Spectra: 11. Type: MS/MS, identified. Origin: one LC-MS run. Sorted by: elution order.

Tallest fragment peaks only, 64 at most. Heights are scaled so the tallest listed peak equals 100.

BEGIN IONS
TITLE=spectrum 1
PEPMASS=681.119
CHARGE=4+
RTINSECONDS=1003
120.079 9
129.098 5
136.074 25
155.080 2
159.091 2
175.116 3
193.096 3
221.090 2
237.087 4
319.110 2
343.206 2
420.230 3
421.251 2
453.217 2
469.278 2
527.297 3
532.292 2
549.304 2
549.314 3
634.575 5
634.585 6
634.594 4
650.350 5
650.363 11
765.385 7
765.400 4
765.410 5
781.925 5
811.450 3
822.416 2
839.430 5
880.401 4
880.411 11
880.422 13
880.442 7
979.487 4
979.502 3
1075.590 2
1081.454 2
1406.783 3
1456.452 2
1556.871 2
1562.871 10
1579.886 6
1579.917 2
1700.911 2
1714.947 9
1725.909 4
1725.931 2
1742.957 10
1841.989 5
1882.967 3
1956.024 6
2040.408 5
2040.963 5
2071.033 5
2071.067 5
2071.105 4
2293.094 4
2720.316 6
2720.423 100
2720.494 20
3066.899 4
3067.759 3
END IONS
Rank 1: VSRPGRGEPRFIAVGYVDDTQFVR 0.90
Calculated mass: 2720.4147 Da; Intensity explained: 38%; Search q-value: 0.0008; Neutral mass: 2720.447 Da; Residues whose order the peaks leave open: V1-S2, P4-E8, P9-G15, F22-V23
What each peak is:
| m/z | ion |
|---|---|
| 120.079 | Imm-F |
| 136.074 | Imm-Y |
| 175.116 | y1 |
| 343.206 | b3 |
| 420.230 | b8(2+) |
| 421.251 | y3 |
| 527.297 | b15(3+) |
| 532.292 | y4-17 |
| 549.314 | y4 |
| 634.585 | y22(4+) |
| 650.363 | y5 |
| 765.385 | y6 |
| 781.925 | b15-17(2+) |
| 811.450 | a8 |
| 822.416 | b8-17 |
| 839.430 | b8 |
| 880.411 | y7 |
| 979.487 | y8 |
| 1075.590 | b10-17 |
| 1406.783 | b13-17 |
| 1562.871 | b15-17 |
| 1579.886 | b15 |
| 1714.947 | a16 |
| 1725.909 | b16-17 |
| 1742.957 | b16 |
| 1841.989 | b17 |
| 1882.967 | y16 |

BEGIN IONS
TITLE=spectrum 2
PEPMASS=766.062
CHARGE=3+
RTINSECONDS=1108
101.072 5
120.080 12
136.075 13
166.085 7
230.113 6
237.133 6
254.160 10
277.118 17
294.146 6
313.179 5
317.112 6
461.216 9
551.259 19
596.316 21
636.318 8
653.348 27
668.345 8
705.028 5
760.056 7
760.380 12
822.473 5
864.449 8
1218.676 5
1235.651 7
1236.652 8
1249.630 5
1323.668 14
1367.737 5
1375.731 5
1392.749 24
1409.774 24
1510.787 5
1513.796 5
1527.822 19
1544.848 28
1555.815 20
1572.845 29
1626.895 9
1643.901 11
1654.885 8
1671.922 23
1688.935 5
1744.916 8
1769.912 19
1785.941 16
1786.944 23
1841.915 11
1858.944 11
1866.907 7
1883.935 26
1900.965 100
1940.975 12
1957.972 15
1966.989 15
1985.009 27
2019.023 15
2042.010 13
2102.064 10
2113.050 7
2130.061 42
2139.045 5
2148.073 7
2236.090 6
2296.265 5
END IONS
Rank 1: RPGRGEPRFISVGYVDDTQF 0.90
Calculated mass: 2295.1396 Da; Intensity explained: 47%; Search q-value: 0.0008; Neutral mass: 2295.164 Da; Residues whose order the peaks leave open: R1-P2, G3-E6, P7-G13, D17-T18
What each peak is:
| m/z | ion |
|---|---|
| 101.072 | Imm-Q |
| 120.080 | Imm-F |
| 136.075 | Imm-Y |
| 166.085 | y1 |
| 230.113 | internal-TQ |
| 237.133 | b2-17 |
| 254.160 | b2 |
| 277.118 | y2-17 |
| 294.146 | y2 |
| 636.318 | b6-17 |
| 653.348 | b6 |
| 760.056 | p-18(3+) |
| 760.380 | p-17(3+) |
| 1236.652 | b11-17 |
| 1392.749 | b13-17 |
| 1409.774 | b13 |
| 1544.848 | a14 |
| 1555.815 | b14-17 |
| 1572.845 | b14 |
| 1643.901 | a15 |
| 1654.885 | b15-17 |
| 1671.922 | b15 |
| 1769.912 | b16-17 |
| 1786.944 | b16 |
| 1883.935 | b17-18 |
| 1985.009 | b18-18 |
| 2113.050 | b19-18 |

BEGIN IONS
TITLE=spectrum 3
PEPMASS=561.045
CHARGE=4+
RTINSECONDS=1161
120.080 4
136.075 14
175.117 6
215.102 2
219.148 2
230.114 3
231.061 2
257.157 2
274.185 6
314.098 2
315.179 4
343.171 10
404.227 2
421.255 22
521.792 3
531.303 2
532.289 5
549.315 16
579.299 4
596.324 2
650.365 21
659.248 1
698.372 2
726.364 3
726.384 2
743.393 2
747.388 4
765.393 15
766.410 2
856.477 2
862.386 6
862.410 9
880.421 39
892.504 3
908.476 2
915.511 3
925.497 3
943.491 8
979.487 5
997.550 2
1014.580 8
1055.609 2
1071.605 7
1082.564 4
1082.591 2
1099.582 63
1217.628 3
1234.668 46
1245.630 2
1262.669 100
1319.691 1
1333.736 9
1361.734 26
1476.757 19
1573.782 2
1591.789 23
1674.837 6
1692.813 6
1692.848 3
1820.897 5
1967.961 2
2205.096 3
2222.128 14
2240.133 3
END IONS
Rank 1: RGEPRFISVGYVDDTQFVR 0.99
Calculated mass: 2240.1338 Da; Intensity explained: 89%; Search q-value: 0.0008; Neutral mass: 2240.151 Da; Residues whose order the peaks leave open: R1-E3, P4-R5
What each peak is:
| m/z | ion |
|---|---|
| 120.080 | Imm-F |
| 136.075 | Imm-Y |
| 175.117 | y1 |
| 215.102 | internal-VD |
| 230.114 | internal-TQ |
| 231.061 | internal-DD |
| 257.157 | y2-17 |
| 274.185 | y2 |
| 315.179 | b8(3+) |
| 343.171 | b3 |
| 404.227 | y3-17 |
| 421.255 | y3 |
| 521.792 | b9(2+) |
| 531.303 | y4-18 |
| 532.289 | y4-17 |
| 549.315 | y4 |
| 579.299 | b5-17 |
| 596.324 | b5 |
| 650.365 | y5 |
| 726.364 | b6-17 |
| 743.393 | b6 |
| 747.388 | y6-18 |
| 765.393 | y6 |
| 856.477 | b7 |
| 862.410 | y7-18 |
| 880.421 | y7 |
| 915.511 | a8 |
| 925.497 | b8-18 |
| 943.491 | b8 |
| 979.487 | y8 |
| 1071.605 | a10 |
| 1082.564 | b10-17 |
| 1099.582 | b10 |
| 1234.668 | a11 |
| 1245.630 | b11-17 |
| 1262.669 | b11 |
| 1333.736 | a12 |
| 1361.734 | b12 |
| 1476.757 | b13 |
| 1573.782 | b14-18 |
| 1591.789 | b14 |
| 1674.837 | b15-18 |
| 1692.848 | b15 |
| 1820.897 | b16 |
| 1967.961 | b17 |

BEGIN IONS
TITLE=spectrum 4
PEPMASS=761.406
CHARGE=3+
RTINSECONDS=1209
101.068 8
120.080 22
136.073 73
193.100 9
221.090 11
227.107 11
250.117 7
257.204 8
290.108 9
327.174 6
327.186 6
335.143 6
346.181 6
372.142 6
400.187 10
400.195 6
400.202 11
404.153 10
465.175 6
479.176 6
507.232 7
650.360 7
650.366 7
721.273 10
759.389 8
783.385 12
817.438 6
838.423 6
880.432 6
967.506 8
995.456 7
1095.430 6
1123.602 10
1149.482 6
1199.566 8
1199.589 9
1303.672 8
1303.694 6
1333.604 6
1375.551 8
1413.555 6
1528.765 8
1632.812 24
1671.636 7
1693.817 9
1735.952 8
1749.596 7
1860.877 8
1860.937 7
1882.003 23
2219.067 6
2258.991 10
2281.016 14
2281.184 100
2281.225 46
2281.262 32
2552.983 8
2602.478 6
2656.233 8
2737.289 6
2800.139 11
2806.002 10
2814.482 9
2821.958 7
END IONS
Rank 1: GRGEPRFIAVGYVDDTQFVR 0.90
Calculated mass: 2281.1604 Da; Intensity explained: 27%; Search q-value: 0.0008; Neutral mass: 2281.196 Da; Residues whose order the peaks leave open: G1-E4, P5-R6, F7-V10, G11-Y12, T16-R20
What each peak is:
| m/z | ion |
|---|---|
| 101.068 | Imm-Q |
| 120.080 | Imm-F |
| 136.073 | Imm-Y |
| 327.174 | b6(2+) |
| 400.195 | b4 |
| 650.360 | y5 |
| 759.389 | b14(2+) |
| 783.385 | b7-17 |
| 880.432 | y7 |
| 967.506 | b9-17 |
| 1123.602 | b11-17 |
| 1199.566 | y10 |
| 1303.694 | b12 |
| 1632.812 | b15 |

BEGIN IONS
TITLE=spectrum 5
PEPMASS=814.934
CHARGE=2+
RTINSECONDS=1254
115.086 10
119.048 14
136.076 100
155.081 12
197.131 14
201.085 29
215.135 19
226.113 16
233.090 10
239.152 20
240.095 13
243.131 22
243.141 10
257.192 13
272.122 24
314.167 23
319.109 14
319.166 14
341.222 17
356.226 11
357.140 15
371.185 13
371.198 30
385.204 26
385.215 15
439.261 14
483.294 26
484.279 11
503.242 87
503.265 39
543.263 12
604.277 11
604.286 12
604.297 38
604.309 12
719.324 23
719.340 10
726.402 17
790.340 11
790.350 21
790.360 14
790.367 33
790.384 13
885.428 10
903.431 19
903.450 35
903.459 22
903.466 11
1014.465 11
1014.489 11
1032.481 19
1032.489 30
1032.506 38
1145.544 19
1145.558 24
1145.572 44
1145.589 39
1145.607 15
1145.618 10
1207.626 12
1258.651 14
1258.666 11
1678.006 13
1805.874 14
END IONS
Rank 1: VAAEILEIADTPSGDK 0.99
Calculated mass: 1627.8305 Da; Intensity explained: 33%; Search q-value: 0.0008; Neutral mass: 1627.853 Da; Residues whose order the peaks leave open: V1-E4, P12-S13, G14-K16
What each peak is:
| m/z | ion |
|---|---|
| 272.122 | internal-AAE |
| 314.167 | internal-AEI |
| 319.166 | y3 |
| 357.140 | internal-PSGD |
| 371.198 | b4 |
| 385.215 | internal-AAEI |
| 484.279 | b5 |
| 503.242 | y5 |
| 604.297 | y6 |
| 719.324 | y7 |
| 726.402 | b7 |
| 790.360 | y8 |
| 885.428 | y9-18 |
| 903.450 | y9 |
| 1014.465 | y10-18 |
| 1032.481 | y10 |
| 1145.572 | y11 |
| 1258.651 | y12 |

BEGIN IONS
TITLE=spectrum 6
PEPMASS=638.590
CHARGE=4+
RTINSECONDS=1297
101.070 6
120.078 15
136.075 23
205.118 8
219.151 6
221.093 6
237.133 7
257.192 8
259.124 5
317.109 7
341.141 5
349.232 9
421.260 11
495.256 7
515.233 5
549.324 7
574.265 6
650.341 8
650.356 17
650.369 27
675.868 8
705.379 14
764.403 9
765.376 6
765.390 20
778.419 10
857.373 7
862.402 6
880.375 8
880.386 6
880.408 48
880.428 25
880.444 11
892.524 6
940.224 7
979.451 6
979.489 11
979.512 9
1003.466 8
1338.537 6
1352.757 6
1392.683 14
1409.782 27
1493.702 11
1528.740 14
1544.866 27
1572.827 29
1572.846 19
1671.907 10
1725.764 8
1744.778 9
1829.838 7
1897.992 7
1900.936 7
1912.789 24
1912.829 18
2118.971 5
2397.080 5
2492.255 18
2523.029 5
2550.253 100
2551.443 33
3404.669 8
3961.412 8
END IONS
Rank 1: RPGRGEPRFISVGYVDDTQFVR 0.90
Calculated mass: 2550.3092 Da; Intensity explained: 34%; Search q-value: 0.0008; Neutral mass: 2550.331 Da; Residues whose order the peaks leave open: R1-V12, F20-R22
What each peak is:
| m/z | ion |
|---|---|
| 101.070 | Imm-Q |
| 120.078 | Imm-F |
| 136.075 | Imm-Y |
| 237.133 | b2-17 |
| 421.260 | y3 |
| 549.324 | y4 |
| 650.356 | y5 |
| 705.379 | b13(2+) |
| 765.390 | y6 |
| 778.419 | b14-17(2+) |
| 862.402 | y7-18 |
| 880.408 | y7 |
| 979.489 | y8 |
| 1352.757 | b12 |
| 1409.782 | b13 |
| 1544.866 | a14 |
| 1572.846 | b14 |
| 1671.907 | b15 |

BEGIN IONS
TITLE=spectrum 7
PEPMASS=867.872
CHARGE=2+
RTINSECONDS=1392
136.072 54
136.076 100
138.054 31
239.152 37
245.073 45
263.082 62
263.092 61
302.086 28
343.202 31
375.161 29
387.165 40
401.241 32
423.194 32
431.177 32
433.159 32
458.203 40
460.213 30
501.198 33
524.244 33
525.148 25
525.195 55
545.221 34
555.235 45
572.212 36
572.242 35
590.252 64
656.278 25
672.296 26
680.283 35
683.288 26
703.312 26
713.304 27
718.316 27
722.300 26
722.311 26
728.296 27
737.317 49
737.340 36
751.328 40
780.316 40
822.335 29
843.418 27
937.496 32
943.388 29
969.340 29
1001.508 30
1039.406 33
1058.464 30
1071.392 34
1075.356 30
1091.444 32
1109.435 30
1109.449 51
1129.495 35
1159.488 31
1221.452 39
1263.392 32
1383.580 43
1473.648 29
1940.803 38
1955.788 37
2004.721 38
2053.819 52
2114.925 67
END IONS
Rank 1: NPYSQFQDEYSLDE 0.90
Calculated mass: 1733.7057 Da; Intensity explained: 20%; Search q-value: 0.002; Neutral mass: 1733.729 Da; Residues whose order the peaks leave open: N1-Y3, S4-Q5, Q7-E9, Y10-L12, D13-E14
What each peak is:
| m/z | ion |
|---|---|
| 136.076 | Imm-Y |
| 245.073 | y2-18 |
| 263.092 | y2 |
| 375.161 | b3 |
| 572.242 | b5-18 |
| 590.252 | b5 |
| 737.317 | b6 |
| 1091.444 | b9-18 |
| 1109.449 | b9 |

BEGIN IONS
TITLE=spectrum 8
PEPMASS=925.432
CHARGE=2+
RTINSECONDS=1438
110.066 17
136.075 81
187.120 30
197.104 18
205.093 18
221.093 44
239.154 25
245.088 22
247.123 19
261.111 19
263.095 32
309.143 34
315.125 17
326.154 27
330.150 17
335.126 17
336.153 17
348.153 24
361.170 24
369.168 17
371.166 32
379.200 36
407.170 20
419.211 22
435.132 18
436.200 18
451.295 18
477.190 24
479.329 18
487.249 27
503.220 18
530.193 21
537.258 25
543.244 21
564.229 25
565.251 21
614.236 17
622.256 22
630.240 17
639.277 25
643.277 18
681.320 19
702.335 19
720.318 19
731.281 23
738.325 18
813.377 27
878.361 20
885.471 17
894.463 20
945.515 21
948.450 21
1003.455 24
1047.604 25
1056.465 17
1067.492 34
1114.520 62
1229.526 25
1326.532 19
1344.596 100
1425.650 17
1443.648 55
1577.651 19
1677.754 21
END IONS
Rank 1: SVGYVDDTQFVRFDSD 0.90
Calculated mass: 1848.8166 Da; Intensity explained: 29%; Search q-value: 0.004; Neutral mass: 1848.849 Da; Residues whose order the peaks leave open: S1-Y4, T8-F10, R12-D16
What each peak is:
| m/z | ion |
|---|---|
| 136.075 | Imm-Y |
| 419.211 | internal-RFD |
| 622.256 | y5-17 |
| 639.277 | y5 |
| 720.318 | y6-18 |
| 738.325 | y6 |
| 1114.520 | y9 |
| 1229.526 | y10 |
| 1326.532 | y11-18 |
| 1344.596 | y11 |
| 1425.650 | y12-18 |
| 1443.648 | y12 |

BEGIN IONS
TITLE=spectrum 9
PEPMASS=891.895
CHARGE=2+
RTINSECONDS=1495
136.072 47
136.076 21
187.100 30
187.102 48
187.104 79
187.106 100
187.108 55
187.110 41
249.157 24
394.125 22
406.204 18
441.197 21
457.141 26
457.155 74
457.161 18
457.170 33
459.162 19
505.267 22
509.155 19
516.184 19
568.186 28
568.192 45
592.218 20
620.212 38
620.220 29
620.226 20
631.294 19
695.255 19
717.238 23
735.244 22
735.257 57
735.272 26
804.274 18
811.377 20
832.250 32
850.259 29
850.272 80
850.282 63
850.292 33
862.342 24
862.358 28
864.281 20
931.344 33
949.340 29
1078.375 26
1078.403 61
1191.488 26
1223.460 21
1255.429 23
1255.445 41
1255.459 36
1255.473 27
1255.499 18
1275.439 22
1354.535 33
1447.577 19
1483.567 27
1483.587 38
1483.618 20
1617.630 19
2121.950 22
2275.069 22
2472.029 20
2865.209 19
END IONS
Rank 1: YIEPEDDYDDVEIPA 0.90
Calculated mass: 1781.7520 Da; Intensity explained: 12%; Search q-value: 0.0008; Neutral mass: 1781.775 Da; Residues whose order the peaks leave open: Y1-E3, P4-D7, Y8-D10, P14-A15
What each peak is:
| m/z | ion |
|---|---|
| 136.076 | Imm-Y |
| 187.108 | y2 |
| 249.157 | a2 |
| 406.204 | b3 |
| 862.342 | b7 |
| 1255.459 | b10 |
| 1354.535 | b11 |
| 1483.567 | b12 |

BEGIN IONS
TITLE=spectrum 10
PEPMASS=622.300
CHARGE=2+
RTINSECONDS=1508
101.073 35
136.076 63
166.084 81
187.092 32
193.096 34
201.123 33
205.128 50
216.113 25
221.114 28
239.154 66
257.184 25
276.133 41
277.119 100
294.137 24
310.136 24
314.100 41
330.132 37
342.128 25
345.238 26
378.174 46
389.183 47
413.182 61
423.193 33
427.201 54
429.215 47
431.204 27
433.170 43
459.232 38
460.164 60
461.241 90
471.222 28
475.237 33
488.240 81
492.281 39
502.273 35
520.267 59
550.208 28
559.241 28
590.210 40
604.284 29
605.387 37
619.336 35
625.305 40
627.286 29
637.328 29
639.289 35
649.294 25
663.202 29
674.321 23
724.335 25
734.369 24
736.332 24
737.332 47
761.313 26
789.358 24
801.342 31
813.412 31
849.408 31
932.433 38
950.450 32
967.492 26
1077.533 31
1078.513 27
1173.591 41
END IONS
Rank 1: ISVGYVDDTQF 0.95
Calculated mass: 1242.5768 Da; Intensity explained: 35%; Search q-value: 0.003; Neutral mass: 1242.585 Da; Residues whose order the peaks leave open: I1-S2, V3-Y5
What each peak is:
| m/z | ion |
|---|---|
| 101.073 | Imm-Q |
| 136.076 | Imm-Y |
| 166.084 | y1 |
| 201.123 | b2 |
| 276.133 | y2-18 |
| 277.119 | y2-17 |
| 294.137 | y2 |
| 330.132 | internal-VDD |
| 378.174 | y3-17 |
| 460.164 | internal-DDTQ |
| 492.281 | a5 |
| 502.273 | b5-18 |
| 520.267 | b5 |
| 619.336 | b6 |
| 724.335 | y6 |
| 734.369 | b7 |
| 849.408 | b8 |
| 932.433 | b9-18 |
| 950.450 | b9 |
| 1078.513 | b10 |

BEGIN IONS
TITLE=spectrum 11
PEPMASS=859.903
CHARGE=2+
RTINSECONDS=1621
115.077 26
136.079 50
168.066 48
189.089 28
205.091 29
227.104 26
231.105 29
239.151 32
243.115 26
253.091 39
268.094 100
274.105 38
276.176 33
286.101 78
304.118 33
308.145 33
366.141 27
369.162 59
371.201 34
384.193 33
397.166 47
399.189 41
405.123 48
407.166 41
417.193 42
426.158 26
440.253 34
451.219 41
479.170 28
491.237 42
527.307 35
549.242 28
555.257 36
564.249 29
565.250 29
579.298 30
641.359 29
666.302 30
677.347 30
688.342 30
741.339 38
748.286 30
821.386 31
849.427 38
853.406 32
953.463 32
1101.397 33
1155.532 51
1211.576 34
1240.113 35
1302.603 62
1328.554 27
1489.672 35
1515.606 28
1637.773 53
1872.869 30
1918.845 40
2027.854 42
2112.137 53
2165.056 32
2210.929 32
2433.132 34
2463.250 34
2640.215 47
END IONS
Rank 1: DTSLFSDEFKVETSN 0.90
Calculated mass: 1717.7683 Da; Intensity explained: 22%; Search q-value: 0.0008; Neutral mass: 1717.791 Da; Residues whose order the peaks leave open: D1-S3, S6-D7, E8-F9, V11-N15
What each peak is:
| m/z | ion |
|---|---|
| 189.089 | a2 |
| 286.101 | b3-18 |
| 304.118 | b3 |
| 399.189 | b4-18 |
| 417.193 | b4 |
| 549.242 | y5 |
| 564.249 | b5 |
| 677.347 | y6 |
| 741.339 | b13-18(2+) |
| 748.286 | b7-18 |
| 953.463 | y8 |
| 1155.532 | y10 |
| 1302.603 | y11 |

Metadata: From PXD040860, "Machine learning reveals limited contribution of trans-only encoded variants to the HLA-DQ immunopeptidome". Biological source: Homo sapiens. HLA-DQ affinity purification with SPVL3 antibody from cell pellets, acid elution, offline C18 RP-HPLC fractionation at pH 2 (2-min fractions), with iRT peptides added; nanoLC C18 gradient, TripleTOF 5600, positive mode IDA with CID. Conditions of this sample: run type: fraction series; strain: IHW09061; material: HLA-homozygous B lymphoblastoid cells; medium: RPMI with 15% fetal bovine serum and sodium pyruvate; extract: HLA-DQ-bound peptides (SPVL3 antibody affinity eluate); fraction: RP-HPLC fraction 22. Proteolytic digestion was not part of the sample preparation. The instrument used was TripleTOF 5600.